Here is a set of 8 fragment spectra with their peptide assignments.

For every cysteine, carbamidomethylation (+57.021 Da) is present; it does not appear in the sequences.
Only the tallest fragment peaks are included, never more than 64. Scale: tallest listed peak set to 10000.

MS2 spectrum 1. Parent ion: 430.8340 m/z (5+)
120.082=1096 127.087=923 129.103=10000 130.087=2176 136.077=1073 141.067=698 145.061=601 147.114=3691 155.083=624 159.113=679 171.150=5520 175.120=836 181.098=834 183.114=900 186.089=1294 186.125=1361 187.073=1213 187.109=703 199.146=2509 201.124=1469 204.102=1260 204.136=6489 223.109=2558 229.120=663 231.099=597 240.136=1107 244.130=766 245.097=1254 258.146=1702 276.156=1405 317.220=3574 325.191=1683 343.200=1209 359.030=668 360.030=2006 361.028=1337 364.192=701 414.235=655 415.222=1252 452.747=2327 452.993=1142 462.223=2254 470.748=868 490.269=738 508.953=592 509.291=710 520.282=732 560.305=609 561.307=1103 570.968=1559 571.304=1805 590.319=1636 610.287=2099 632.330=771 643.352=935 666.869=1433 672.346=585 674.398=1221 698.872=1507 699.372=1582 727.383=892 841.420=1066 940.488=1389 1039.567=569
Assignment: VVSGPGEKPM[Oxidation]IVVNHKGEEK, probability 99%
Calculated monoisotopic mass: 2149.1201 Da
Bond coverage: 13 of 19
Stretches of unproven order: S3-G4, G6-E7, P9-I11, G17-E18
Fragment annotation:
129.103 → y1-H2O
171.150 → a2
147.114 → y1
199.146 → b2
462.223 → y4
130.087 → y1-NH3
571.304 → y15+++ isotope
258.146 → y2-H2O
325.191 → b4-H2O
590.319 → y5
699.372 → y12++ isotope
570.968 → y15+++
698.872 → y12++
666.869 → y12-CH4SO++
276.156 → y2
940.488 → y8
343.200 → b4
841.420 → y7
727.383 → y6
470.748 → y8++
244.130 → internal VSG
520.282 → y9++
509.291 → y13+++ isotope
364.192 → y6++
508.953 → y13+++
1039.567 → y9

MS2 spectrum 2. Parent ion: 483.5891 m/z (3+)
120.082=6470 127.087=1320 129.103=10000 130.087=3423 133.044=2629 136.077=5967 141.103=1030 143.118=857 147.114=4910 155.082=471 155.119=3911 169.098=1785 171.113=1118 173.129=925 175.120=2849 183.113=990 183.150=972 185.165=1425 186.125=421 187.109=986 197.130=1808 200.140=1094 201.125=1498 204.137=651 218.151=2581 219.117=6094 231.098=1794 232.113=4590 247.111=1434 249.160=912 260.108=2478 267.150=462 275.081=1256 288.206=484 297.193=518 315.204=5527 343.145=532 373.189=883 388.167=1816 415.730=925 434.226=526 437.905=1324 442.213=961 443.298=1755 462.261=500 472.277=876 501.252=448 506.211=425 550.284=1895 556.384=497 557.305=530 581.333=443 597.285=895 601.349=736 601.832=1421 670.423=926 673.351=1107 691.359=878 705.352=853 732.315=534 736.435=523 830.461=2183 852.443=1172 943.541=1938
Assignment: M[Oxidation]VCVLCNLKPAK, probability 99%
Calculated monoisotopic mass: 1447.7349 Da
Bond coverage: 9 of 11
Stretches of unproven order: M1-V2, C3-V4
Fragment annotation:
129.103 → y1-H2O
219.117 → a2
315.204 → y3
147.114 → y1
130.087 → y1-NH3
133.044 → C(cam) immonium
218.151 → y2
830.461 → y7
943.541 → y8
388.167 → internal LCN
443.298 → y4
201.125 → y2-NH3
247.111 → b2
601.832 → y10++
200.140 → y2-H2O
183.113 → b2-CH4SO
442.213 → b4-CH4SO
670.423 → y6
415.730 → y7++
373.189 → internal CVL
472.277 → y8++
343.145 → b3-CH4SO
297.193 → y3-H2O
556.384 → y5
501.252 → internal LCNL
506.211 → b4

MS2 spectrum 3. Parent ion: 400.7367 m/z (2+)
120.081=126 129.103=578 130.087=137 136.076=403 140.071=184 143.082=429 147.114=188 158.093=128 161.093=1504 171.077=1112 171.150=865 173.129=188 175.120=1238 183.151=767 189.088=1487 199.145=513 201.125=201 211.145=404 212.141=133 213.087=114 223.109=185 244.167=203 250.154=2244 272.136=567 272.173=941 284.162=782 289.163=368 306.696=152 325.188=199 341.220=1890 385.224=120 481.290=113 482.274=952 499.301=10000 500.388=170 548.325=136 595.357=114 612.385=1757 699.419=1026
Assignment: TSLPLNR, probability 99%
Calculated monoisotopic mass: 799.4552 Da
Bond coverage: 5 of 6
Stretches of unproven order: P4-L5
Fragment annotation:
499.301 → y4
250.154 → y4++
612.385 → y5
161.093 → a2
189.088 → b2
175.120 → y1
171.077 → b2-H2O
699.419 → y6
482.274 → y4-NH3
284.162 → b3-H2O
183.151 → internal LP-CO
272.136 → y2-NH3
211.145 → internal LP
289.163 → y2
201.125 → internal SL
325.188 → internal PLN
173.129 → internal SL-CO
306.696 → y5++
158.093 → y1-NH3
385.224 → y3-NH3
595.357 → y5-NH3
481.290 → y4-H2O

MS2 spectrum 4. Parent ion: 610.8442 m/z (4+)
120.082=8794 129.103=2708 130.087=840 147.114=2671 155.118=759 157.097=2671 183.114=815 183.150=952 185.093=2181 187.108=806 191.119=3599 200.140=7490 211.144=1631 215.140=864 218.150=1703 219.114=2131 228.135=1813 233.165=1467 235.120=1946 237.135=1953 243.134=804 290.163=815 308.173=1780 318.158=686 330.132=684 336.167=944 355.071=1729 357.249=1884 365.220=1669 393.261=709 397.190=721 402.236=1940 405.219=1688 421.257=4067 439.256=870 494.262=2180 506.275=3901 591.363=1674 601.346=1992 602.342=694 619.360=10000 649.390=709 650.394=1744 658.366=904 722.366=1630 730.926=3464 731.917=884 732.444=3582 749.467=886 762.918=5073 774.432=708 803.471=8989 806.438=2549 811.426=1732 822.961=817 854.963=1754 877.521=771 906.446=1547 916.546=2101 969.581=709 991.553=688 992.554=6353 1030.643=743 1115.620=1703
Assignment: TPHVAIIPSPGM[Oxidation]GHLIPLVEFAK, probability 99%
Calculated monoisotopic mass: 2439.3348 Da
Bond coverage: 11 of 22
Stretches of unproven order: T1-H3, V4-A5, S9-L15, P17-V19
Fragment annotation:
619.360 → b6
803.471 → y7
120.082 → F immonium
200.140 → y2-H2O
762.918 → b15++
421.257 → internal HVAI
506.275 → b5
191.119 → internal FA-CO
732.444 → b7
129.103 → y1-H2O
147.114 → y1
157.097 → internal PS-CO
806.438 → y15++
185.093 → internal PS
494.262 → y4
219.114 → internal FA
916.546 → y8
601.346 → b6-H2O
237.135 → internal HV
235.120 → internal PH
402.236 → y7++
308.173 → a3
854.963 → y16++
218.150 → y2
591.363 → a6
365.220 → y3
211.144 → internal IP
183.150 → internal IP-CO
336.167 → b3
439.256 → internal PLVE
130.087 → y1-NH3
822.961 → y16-CH4SO++
183.114 → y3++
774.432 → y15-CH4SO++
318.158 → b3-H2O

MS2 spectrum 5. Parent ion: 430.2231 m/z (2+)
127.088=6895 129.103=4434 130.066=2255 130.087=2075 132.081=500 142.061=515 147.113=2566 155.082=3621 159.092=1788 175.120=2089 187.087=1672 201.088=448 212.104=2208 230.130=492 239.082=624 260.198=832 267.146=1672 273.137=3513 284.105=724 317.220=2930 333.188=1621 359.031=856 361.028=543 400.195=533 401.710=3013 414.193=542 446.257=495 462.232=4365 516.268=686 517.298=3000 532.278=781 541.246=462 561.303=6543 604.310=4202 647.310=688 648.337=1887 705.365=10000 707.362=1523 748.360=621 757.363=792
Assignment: GPGMAEGLK, probability 99%
Calculated monoisotopic mass: 858.4269 Da
Bond coverage: 8 of 8
Stretches of unproven order: none
Fragment annotation:
705.365 → y7
127.088 → a2
129.103 → y1-H2O
155.082 → b2
401.710 → y8++
517.298 → y5
317.220 → y3
147.113 → y1
212.104 → b3
130.087 → y1-NH3
648.337 → y6
260.198 → y2
446.257 → y4
201.088 → internal AE

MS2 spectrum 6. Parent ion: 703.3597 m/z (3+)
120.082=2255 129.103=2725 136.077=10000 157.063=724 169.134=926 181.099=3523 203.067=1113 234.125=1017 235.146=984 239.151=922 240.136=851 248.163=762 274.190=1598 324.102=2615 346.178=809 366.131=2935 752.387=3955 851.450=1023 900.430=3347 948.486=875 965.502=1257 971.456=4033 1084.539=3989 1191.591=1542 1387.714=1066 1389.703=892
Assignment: SDYVQKPVPENVFEEVTK, probability 90%
Calculated monoisotopic mass: 2107.0474 Da
Bond coverage: 8 of 17
Stretches of unproven order: S1-D2, V4-K6, P7-V8, P9-E10, F13-V16, T17-K18
Fragment annotation:
136.077 → Y immonium
752.387 → y6
366.131 → b3
129.103 → y1-H2O
120.082 → F immonium
1191.591 → y10
965.502 → y8
203.067 → b2
1387.714 → y12
851.450 → y7
248.163 → y2

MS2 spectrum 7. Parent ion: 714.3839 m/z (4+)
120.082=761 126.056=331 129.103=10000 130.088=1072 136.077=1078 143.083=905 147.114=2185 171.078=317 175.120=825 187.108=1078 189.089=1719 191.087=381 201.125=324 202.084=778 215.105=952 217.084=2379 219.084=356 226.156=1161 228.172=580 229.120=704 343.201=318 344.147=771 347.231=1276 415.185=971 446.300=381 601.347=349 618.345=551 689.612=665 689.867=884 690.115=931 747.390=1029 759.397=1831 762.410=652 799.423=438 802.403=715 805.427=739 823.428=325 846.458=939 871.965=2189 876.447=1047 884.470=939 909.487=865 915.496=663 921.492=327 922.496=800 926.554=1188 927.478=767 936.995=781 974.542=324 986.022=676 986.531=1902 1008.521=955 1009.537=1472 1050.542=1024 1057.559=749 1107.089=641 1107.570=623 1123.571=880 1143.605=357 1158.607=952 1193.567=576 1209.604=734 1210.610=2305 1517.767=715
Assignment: VKDVEALEVEPKPETSEKVETQLEK, probability 99%
Calculated monoisotopic mass: 2853.4859 Da
Bond coverage: 15 of 24
Stretches of unproven order: V4-A6, V9-E10, P13-S16, T21-E24
Fragment annotation:
129.103 → y1-H2O
871.965 → y15++
147.114 → y1
759.397 → y13++
130.088 → y1-NH3
876.447 → b16++
747.390 → y6
1050.542 → y18++
415.185 → internal DVEA
846.458 → y7
884.470 → b8
690.115 → y24++++ 2nd isotope
689.867 → y24++++ isotope
344.147 → internal DVE
927.478 → y16-H2O++
1517.767 → y13
986.022 → y17++
689.612 → y24++++
1107.089 → y19++
228.172 → b2
618.345 → y5
823.428 → y14++
974.542 → y8
343.201 → b3

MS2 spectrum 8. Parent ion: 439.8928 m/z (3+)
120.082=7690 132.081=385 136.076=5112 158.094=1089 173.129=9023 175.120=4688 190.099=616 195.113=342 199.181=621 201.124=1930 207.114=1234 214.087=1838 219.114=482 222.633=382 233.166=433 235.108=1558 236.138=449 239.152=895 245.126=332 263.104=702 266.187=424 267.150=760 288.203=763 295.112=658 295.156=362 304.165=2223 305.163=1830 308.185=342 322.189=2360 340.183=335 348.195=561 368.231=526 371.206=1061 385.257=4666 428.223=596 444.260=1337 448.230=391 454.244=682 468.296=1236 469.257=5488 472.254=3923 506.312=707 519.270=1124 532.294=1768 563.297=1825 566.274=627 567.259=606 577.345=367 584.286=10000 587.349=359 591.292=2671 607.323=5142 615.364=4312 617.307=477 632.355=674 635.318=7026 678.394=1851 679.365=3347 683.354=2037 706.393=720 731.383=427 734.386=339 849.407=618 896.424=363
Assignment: VRDTYVDFFR, probability 99%
Calculated monoisotopic mass: 1316.6513 Da
Bond coverage: 7 of 9
Stretches of unproven order: V1-D3
Fragment annotation:
584.286 → y4
120.082 → F immonium
635.318 → b5
469.257 → y3
607.323 → a5
136.076 → Y immonium
175.120 → y1
472.254 → b4
322.189 → y2
683.354 → y5
305.163 → y2-NH3
235.108 → internal DF-CO
444.260 → a4
158.094 → y1-NH3
371.206 → b3
239.152 → b2-NH3
706.393 → a6
263.104 → internal DF
454.244 → b4-H2O
566.274 → y4-H2O
849.407 → b7
567.259 → y4-NH3
617.307 → b5-H2O
734.386 → b6

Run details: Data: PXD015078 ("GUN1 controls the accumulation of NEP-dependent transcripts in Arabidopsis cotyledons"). The sample material stems from Arabidopsis thaliana. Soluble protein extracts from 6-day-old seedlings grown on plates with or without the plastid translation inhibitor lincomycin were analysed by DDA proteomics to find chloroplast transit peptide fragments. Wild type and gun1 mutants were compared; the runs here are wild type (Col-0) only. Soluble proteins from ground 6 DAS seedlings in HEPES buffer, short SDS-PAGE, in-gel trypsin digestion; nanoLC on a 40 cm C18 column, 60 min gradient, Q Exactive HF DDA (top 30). Proteolysis was carried out with trypsin.